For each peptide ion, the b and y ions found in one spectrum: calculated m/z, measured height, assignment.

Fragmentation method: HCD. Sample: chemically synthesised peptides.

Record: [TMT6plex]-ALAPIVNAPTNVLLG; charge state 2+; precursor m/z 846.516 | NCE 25
(1390.826;5) [b12]
(979.614;100) [b8]
(908.577;23) [b7]
(794.534;27) [b6]
(713.419;9) [y7]
(695.465;18) [b5]
(485.328;23) [b3]

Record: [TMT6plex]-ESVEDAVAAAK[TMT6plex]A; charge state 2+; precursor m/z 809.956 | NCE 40
(1101.562;16) [b9]
(1074.599;15) [y9]
(1030.525;23) [b8]
(959.488;41) [b7]
(860.420;59) [b6]
(830.530;30) [y7]
(789.383;100) [b5]
(759.493;16) [y6]
(674.356;19) [b4]
(660.424;47) [y5]
(589.387;35) [y4]
(545.313;19) [b3]
(518.350;36) [y3]
(447.313;27) [y2]
(446.245;48) [b2]
(359.213;56) [b1]

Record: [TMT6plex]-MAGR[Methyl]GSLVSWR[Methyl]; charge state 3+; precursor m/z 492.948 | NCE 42
(1102.624;5) [b9]
(916.524;4) [b7]
(818.452;28) [y7]
(761.430;14) [y6]
(674.398;17) [y5]
(644.855;4) [b10²⁺]
(561.314;39) [y4]
(558.817;11) [y10²⁺]
(551.816;21) [b9²⁺]
(523.299;4) [y9²⁺]
(508.300;17) [b8²⁺]
(489.269;24) [b3]
(462.246;43) [y3]
(458.765;21) [b7²⁺]
(432.248;23) [b2]
(402.223;12) [b6²⁺]
(375.214;10) [y2]
(361.211;20) [b1]
(358.707;2) [b5²⁺]
(330.197;7) [b4²⁺]
(189.135;100) [y1]

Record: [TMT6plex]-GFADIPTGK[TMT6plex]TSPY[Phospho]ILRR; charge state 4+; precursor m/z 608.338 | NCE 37
(1085.550;1) [y8]
(984.503;1) [y7]
(897.471;8) [y6]
(849.469;27) [y12²⁺]
(800.942;16) [y11²⁺]
(767.438;2) [b11²⁺]
(752.745;2) [b16³⁺]
(750.418;8) [y10²⁺]
(733.408;17) [b5]
(723.922;2) [b10²⁺]
(721.908;2) [y9²⁺]
(673.398;2) [b9²⁺]
(620.324;100) [b4]
(604.343;6) [y13³⁺]
(566.648;22) [y12³⁺]
(543.279;2) [y8²⁺]
(505.297;10) [b3]
(500.615;1) [y10³⁺]
(492.755;2) [y7²⁺]
(449.239;5) [y6²⁺]
(444.304;1) [y3]
(434.260;7) [b2]
(287.192;2) [b1]
(279.198;2) [y4²⁺]
(222.656;1) [y3²⁺]
(175.119;10) [y1]

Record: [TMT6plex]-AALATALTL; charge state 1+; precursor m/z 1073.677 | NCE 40
(942.582;13) [b8]
(841.534;16) [b7]
(728.450;60) [b6]
(657.413;68) [b5]
(589.356;9) [y6]
(556.366;78) [b4]
(485.328;87) [b3]
(372.244;100) [b2]
(301.207;48) [b1]

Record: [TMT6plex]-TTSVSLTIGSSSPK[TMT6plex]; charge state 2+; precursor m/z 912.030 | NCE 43
(1176.667;3) [b10]
(1089.635;5) [b9]
(1032.614;3) [b8]
(1005.578;7) [y8]
(919.530;23) [b7]
(904.530;8) [y7]
(818.482;19) [b6]
(791.446;19) [y6]
(734.425;7) [y5]
(705.398;51) [b5]
(647.393;9) [y4]
(618.366;31) [b4]
(560.361;16) [y3]
(519.298;50) [b3]
(473.328;100) [y2]
(432.266;28) [b2]
(376.276;27) [y1]
(331.218;30) [b1]

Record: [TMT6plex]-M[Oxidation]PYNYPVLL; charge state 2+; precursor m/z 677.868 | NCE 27
(1223.633;2) [b8]
(1110.549;53) [b7]
(914.428;100) [b5]
(751.365;33) [b4]
(637.322;5) [b3]
(604.370;2) [y5]
(441.307;24) [y4]
(377.206;6) [b1]
(245.186;45) [y2]
(132.102;1) [y1]

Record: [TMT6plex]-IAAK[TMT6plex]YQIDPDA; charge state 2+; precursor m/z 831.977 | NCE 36
(1361.819;6) [b8]
(1320.700;3) [y10]
(1249.663;2) [y9]
(1133.708;8) [b6]
(1005.650;3) [b5]
(842.586;4) [b4]
(787.453;10) [b10²⁺]
(729.940;2) [b9²⁺]
(681.413;100) [b8²⁺]
(623.900;9) [b7²⁺]
(567.358;35) [b6²⁺]
(503.328;8) [b5²⁺]
(485.328;4) [b3]
(417.162;2) [y4]
(414.291;7) [b2]
(343.254;10) [b1]
(302.135;8) [y3]

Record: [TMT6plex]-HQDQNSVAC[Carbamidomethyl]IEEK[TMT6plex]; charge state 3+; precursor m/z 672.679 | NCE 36
(1269.584;3) [b9]
(1109.554;14) [b8]
(1077.581;4) [y7]
(1038.517;10) [b7]
(978.513;42) [y6]
(939.448;15) [b6]
(907.476;33) [y5]
(852.416;15) [b5]
(747.445;41) [y4]
(738.373;20) [b4]
(634.361;100) [y3]
(610.315;39) [b3]
(555.281;10) [b8²⁺]
(519.762;6) [b7²⁺]
(505.318;53) [y2]
(495.288;16) [b2]
(470.228;81) [b6²⁺]
(426.712;54) [b5²⁺]
(376.276;47) [y1]
(369.690;32) [b4²⁺]
(367.229;23) [b1]
(305.661;19) [b3²⁺]
(248.147;1) [b2²⁺]

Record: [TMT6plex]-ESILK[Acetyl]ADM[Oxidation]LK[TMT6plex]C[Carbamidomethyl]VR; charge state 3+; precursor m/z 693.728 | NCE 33
(1028.583;52) [b7]
(953.033;12) [b12²⁺]
(913.556;9) [b6]
(903.499;6) [b11²⁺]
(860.986;9) [y12²⁺]
(842.518;16) [b5]
(823.484;8) [b10²⁺]
(817.470;3) [y11²⁺]
(791.476;11) [y4]
(760.928;9) [y10²⁺]
(704.386;7) [y9²⁺]
(619.333;3) [y8²⁺]
(588.313;2) [b8²⁺]
(583.815;5) [y7²⁺]
(559.329;21) [b3]
(526.301;100) [y6²⁺]
(514.795;4) [b7²⁺]
(457.281;6) [b6²⁺]
(452.784;8) [y5²⁺]
(446.245;12) [b2]
(434.218;7) [y3]
(421.763;20) [b5²⁺]
(396.242;5) [y4²⁺]
(359.213;32) [b1]
(274.187;6) [y2]
(175.119;37) [y1]

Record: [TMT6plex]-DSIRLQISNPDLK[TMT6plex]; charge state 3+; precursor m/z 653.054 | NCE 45
(1468.796;6) [b11]
(1256.716;12) [b9]
(942.557;7) [b6]
(902.514;17) [y6]
(815.482;12) [y5]
(814.498;8) [b5]
(806.983;7) [y12²⁺]
(734.901;51) [b11²⁺]
(701.440;48) [y4]
(677.388;10) [b10²⁺]
(628.862;22) [b9²⁺]
(604.387;23) [y3]
(572.332;10) [y8²⁺]
(571.840;9) [b8²⁺]
(545.313;36) [b3]
(489.360;100) [y2]
(471.782;25) [b6²⁺]
(432.229;35) [b2]
(407.753;5) [b5²⁺]
(376.276;77) [y1]
(351.211;25) [b4²⁺]
(345.197;51) [b1]

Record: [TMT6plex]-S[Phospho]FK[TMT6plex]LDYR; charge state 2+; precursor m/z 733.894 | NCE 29
(1129.606;4) [b5]
(1070.620;1) [y6]
(566.293;1) [y4]
(535.813;3) [y6²⁺]
(453.209;2) [y3]
(397.169;2) [b1]
(338.182;100) [y2]
(175.119;5) [y1]

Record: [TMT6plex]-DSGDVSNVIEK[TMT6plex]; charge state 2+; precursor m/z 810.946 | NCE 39
(1276.695;23) [y10]
(1245.616;5) [b10]
(1189.663;3) [y9]
(1116.573;5) [b9]
(1017.614;10) [y7]
(1003.489;14) [b8]
(918.546;9) [y6]
(904.421;21) [b7]
(831.514;6) [y5]
(790.378;6) [b6]
(717.471;6) [y4]
(703.346;7) [b5]
(618.402;21) [y3]
(604.278;34) [b4]
(505.318;24) [y2]
(489.251;2) [b3]
(432.229;5) [b2]
(376.276;36) [y1]
(345.197;100) [b1]

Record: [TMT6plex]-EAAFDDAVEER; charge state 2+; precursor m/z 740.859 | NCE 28
(1306.600;22) [b10]
(1177.557;41) [b9]
(1122.506;22) [y10]
(1051.469;14) [y9]
(1048.515;25) [b8]
(980.432;11) [y8]
(949.446;25) [b7]
(878.409;91) [b6]
(833.364;8) [y7]
(763.382;60) [b5]
(718.337;67) [y6]
(648.355;13) [b4]
(603.310;100) [y5]
(532.273;4) [y4]
(501.287;20) [b3]
(430.250;19) [b2]
(359.213;38) [b1]
(304.162;77) [y2]
(175.119;46) [y1]